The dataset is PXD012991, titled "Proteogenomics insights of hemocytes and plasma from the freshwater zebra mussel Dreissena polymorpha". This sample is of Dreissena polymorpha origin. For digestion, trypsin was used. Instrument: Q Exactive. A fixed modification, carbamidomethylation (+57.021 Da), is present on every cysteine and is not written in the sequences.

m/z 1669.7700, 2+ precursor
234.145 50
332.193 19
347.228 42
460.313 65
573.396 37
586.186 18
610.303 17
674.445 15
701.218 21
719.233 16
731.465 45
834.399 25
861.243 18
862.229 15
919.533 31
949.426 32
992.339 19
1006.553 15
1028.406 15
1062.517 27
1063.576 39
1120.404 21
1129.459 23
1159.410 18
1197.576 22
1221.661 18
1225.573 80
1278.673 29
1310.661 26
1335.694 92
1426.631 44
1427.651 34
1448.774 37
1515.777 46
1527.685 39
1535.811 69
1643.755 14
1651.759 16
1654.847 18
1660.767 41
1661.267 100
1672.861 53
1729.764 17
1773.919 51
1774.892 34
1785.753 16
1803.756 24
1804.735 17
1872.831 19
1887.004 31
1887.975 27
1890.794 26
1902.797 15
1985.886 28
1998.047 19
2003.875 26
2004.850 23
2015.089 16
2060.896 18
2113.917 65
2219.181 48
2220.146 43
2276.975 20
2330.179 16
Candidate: EAENCDCLQGFQLTHSLGGGTGSGMGTLLISK
Confidence: 99%
Mods: only the fixed ones | Molecular formula: C138H224N40O50S3 | Theoretical neutral mass: 3337.5377 Da | Explained intensity: 64% | Cleavages seen: 21 of 31 | Organism: Dreissena polymorpha
Assigned peaks:
234.145	y2
347.228	y3
460.313	y4
573.396	y5
674.445	y6
731.465	y7
919.533	y9
1006.553	y10
1063.576	y11
1221.661	y13
1278.673	y14
1335.694	y15
1448.774	y16
1535.811	y17
1672.861	y18
1773.919	y19
1887.004	y20
2015.089	y21
2219.181	y23
1310.661	y26 2+
719.233	b6
992.339	b8
1120.404	b9
1803.756	b15
1890.794	b16
2003.875	b17
2060.896	b18
1654.847	y18-H2O
1998.047	y21-NH3
2330.179	y24-NH3
586.186	b5-H2O
701.218	b6-H2O
861.243	b7-H2O
862.229	b7-NH3
1159.410	b10-H2O
1785.753	b15-H2O
1985.886	b17-H2O
1660.767	parent-H2O 2+
1661.267	parent-NH3 2+